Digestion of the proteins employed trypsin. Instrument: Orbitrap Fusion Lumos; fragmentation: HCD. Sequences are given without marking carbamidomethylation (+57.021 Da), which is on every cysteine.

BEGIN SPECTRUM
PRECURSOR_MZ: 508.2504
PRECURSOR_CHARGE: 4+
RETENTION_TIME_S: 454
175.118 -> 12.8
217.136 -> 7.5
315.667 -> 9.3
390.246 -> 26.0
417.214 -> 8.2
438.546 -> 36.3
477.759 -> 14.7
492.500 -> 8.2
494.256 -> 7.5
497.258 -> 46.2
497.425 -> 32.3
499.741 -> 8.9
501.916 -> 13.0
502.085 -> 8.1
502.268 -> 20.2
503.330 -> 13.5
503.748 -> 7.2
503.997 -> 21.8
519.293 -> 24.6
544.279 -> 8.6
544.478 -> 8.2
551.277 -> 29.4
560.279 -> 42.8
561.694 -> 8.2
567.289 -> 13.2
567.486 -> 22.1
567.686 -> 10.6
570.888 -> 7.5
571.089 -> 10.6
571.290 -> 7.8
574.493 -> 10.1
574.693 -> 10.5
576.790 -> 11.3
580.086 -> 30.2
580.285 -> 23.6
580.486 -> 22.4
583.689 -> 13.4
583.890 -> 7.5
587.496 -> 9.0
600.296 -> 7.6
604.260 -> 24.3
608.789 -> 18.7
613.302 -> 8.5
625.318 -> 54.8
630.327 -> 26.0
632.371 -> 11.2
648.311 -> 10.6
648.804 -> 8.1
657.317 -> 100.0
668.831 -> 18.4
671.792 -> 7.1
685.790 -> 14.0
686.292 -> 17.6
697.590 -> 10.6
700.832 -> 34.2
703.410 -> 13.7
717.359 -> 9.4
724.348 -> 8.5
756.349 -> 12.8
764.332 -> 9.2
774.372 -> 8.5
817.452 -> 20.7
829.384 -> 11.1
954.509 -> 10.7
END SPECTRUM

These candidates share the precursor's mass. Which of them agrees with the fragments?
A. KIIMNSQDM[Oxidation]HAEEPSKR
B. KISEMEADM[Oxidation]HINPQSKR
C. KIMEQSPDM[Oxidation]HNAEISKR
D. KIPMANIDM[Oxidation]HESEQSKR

Answer: C

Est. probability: 0.99
Assigned peaks:
mz,ion
657.317,y11(2+)
625.318,y11-CH4SO(2+)
438.546,y11(3+)
700.832,y12(2+)
551.277,y9(2+)
630.327,b5
390.246,y3
503.997,prec-NH3(4+)
817.452,y7
502.268,b4
608.789,y10(2+)
668.831,y12-CH4SO(2+)
477.759,y8(2+)
703.410,y6
503.330,y4
756.349,y13-NH3(2+)
175.118,y1
576.790,y10-CH4SO(2+)
632.371,y5
829.384,y14(2+)
954.509,y8
648.311,y11-H2O(2+)
717.359,b6
315.667,b5(2+)
764.332,b13(2+)
613.302,b5-NH3
648.804,y11-NH3(2+)
503.748,prec-H2O(4+)